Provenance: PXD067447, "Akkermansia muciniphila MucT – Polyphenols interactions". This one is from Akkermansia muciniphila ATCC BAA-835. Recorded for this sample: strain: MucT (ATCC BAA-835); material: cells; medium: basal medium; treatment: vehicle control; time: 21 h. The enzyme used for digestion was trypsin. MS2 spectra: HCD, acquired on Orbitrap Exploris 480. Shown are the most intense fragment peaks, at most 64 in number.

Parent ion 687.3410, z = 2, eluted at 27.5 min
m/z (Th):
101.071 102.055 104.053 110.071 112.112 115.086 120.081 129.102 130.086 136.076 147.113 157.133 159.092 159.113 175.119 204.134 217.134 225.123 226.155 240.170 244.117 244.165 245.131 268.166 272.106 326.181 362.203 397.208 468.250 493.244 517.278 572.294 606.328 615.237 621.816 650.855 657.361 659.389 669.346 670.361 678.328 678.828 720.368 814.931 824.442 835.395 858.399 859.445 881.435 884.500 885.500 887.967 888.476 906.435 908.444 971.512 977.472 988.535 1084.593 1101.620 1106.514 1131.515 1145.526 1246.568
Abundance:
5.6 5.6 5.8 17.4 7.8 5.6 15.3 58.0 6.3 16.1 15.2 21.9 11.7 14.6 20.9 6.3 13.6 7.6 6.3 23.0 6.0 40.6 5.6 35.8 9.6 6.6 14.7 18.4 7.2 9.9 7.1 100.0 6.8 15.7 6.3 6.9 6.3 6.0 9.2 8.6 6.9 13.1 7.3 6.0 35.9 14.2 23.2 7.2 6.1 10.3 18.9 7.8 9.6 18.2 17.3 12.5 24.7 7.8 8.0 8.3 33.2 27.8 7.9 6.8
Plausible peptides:
#1 [Delta:H(2)C(2)]-LQEAADNLMSAGK (strong)
PTMs: an acetaldehyde adduct on the N-terminus
Theoretical neutral mass: 1372.6657 Da
Precursor mass error: +1.3 ppm
Matched intensity: 37%
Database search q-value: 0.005
Source protein: Fructose-bisphosphate aldolase (Amuc_0721, B2UQ23)
Organism: Akkermansia muciniphila
Measured neutral mass: 1372.667 Da
Residues whose order the peaks leave open: L1-Q2, S10-A11
Peak assignments: 147.113: y1; 204.134: y2; 362.203: y4; 493.244: y5; 606.328: y6; 720.368: y7; 835.395: y8; 906.435: y9; 977.472: y10; 1106.514: y11; 268.166: b2; 397.208: b3; 468.250: b4; 881.435: b8; 129.102: y1-H2O; 130.086: y1-NH3; 112.112: a1; 240.170: a2; 678.328: precursor-H2O²⁺; 678.828: precursor-NH3²⁺; 101.071: immonium Q; 102.055: immonium E; 104.053: immonium M